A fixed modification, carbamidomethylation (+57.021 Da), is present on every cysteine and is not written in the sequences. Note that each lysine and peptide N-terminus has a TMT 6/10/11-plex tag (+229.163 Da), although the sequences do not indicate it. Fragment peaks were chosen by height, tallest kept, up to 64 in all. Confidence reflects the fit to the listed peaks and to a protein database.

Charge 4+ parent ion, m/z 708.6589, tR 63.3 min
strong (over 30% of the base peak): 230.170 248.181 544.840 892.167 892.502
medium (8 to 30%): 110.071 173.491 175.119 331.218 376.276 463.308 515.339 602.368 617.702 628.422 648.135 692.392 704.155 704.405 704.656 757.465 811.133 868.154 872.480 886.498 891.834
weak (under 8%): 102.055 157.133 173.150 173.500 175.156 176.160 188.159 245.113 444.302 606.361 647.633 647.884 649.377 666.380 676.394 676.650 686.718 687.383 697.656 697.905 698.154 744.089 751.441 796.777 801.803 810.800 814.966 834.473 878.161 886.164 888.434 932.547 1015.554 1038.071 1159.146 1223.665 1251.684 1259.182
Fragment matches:
- 102.06: imm(E)
- 230.17: intact tag
- 245.11: y2
- 331.22: b1
- 444.30: b2
- 515.34: b3
- 544.84: y5++
- 602.37: y3
- 606.36: y9+++
- 628.42: b4
- 649.38: y10+++
- 666.38: y7++
- 692.39: y11+++
- 704.16: precursor-H2O++++
- 704.41: precursor-NH3++++
- 704.66: precursor-NH3++++ 13C
- 744.09: b13+++
- 757.47: b5
- 796.78: y14+++
- 814.97: b10++
- 834.47: y15+++
- 872.48: b11++
- 1015.55: b7
- 1159.15: y13++
Proposed sequence: TLALEEEQKQDKEKPE
Confidence: confident
Modified residues: only the fixed ones | Chemical formula: C113[13C]16H215N25[15N]4O40 | Calculated mass: 2830.6099 Da | Error: -1.2 ppm | Matched intensity: 37% | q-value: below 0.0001 | Order taken from the database: Q8-K9, K12-E13, P15-E16

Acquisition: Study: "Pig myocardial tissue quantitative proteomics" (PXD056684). The analysed material came from Sus scrofa domesticus. Recorded for this sample: strain: Large White; material: myocardial tissue. The peptides come from proteins digested with trypsin. Mass spectrometer Orbitrap Fusion, fragmentation HCD.